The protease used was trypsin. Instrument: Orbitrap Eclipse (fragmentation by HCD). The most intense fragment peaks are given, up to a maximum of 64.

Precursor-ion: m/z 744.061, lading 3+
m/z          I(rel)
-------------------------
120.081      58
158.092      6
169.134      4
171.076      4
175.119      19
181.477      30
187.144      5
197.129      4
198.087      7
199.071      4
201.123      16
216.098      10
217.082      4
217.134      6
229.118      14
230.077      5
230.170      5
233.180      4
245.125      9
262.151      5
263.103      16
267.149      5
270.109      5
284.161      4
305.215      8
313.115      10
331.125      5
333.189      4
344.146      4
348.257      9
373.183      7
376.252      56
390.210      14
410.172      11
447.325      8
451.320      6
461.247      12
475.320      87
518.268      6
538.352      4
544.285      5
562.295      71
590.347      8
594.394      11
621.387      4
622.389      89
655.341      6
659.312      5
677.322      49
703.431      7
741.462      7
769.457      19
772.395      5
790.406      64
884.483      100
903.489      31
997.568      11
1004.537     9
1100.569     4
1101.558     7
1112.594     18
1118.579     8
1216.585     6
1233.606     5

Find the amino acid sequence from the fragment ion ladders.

Precursor at m/z 744.061 and 3+, hence neutral mass 2229.161 Da.

y-ion series, C-terminus onward, starting at 19.018 (water plus a proton):
y1 175.119: +156.101 = R
y2 262.151: +87.032 = S
y3 333.189: +71.038 = A
y4 390.210: +57.021 = G
y5 461.247: +71.037 = A
y6 562.295: +101.048 = T
y7 677.322: +115.027 = D
y8 790.406: +113.084 = L/I
y9 903.489: +113.083 = L/I
y10 1004.537: +101.048 = T
y11 1118.579: +114.042 = N
y12 1233.606: +115.027 = D
From the last y ion to the whole peptide (MH+): 996.56 = an open gap

b ions: N-terminus first, starting mass one proton (1.007):
b1 376.252: +375.245 = A with the terminal +304.21
b2 475.320: +99.068 = V
b3 622.389: +147.069 = F
b4 769.457: +147.068 = F
b5 884.483: +115.026 = D
b6 997.568: +113.085 = L/I
b7 1112.594: +115.026 = D

The peptide comes out as (+304.21)-AVFFDLDNTLIDTAGASR, calculated mass 2229.160 Da. Note that the steps do not separate L from I.

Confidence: very strong
Assignments: 175.119 y1, 262.151 y2, 333.189 y3, 390.210 y4, 461.247 y5, 562.295 y6, 677.322 y7, 790.406 y8, 903.489 y9, 1004.537 y10, 1118.579 y11, 1233.606 y12, 376.252 b1, 475.320 b2, 622.389 b3, 769.457 b4, 884.483 b5, 997.568 b6, 1112.594 b7, 158.092 y1-NH3, 245.125 y2-NH3, 373.183 y4-NH3, 544.285 y6-H2O, 659.312 y7-H2O, 772.395 y8-H2O, 1100.569 y11-H2O, 1101.558 y11-NH3, 1216.585 y12-NH3, 348.257 a1, 447.325 a2, 594.394 a3, 741.462 a4, 198.087 int. NT-H2O, 199.071 int. DT-H2O, 201.123 int. DL-CO, 216.098 int. NT, 217.082 int. DT, 229.118 int. DL, 230.077 int. DN, 263.103 int. FD, 313.115 int. DNT-H2O, 331.125 int. DNT, 344.146 int. DLD, 410.172 int. FFD, 120.081 immonium F, 305.215 whole tag